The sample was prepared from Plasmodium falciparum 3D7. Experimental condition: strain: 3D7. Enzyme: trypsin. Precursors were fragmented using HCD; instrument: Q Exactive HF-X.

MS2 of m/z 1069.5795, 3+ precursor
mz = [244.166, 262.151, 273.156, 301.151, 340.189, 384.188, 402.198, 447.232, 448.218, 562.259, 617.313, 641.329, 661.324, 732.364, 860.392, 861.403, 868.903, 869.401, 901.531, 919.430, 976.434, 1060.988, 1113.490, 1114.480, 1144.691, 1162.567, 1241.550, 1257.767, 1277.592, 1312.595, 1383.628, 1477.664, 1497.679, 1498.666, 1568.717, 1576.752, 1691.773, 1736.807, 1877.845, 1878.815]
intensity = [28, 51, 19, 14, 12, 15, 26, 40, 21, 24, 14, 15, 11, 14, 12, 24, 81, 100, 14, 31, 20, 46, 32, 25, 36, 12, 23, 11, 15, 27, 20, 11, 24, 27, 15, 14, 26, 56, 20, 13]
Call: NDEELNKFLAGVTFASGGVLPNIHNVLLPK
Posterior probability: 0.60
Runners-up: none found
Observed mass: 3205.717 Da
Peak identities: 1144.691 is y10+, 244.166 is y2+, 1257.767 is y11+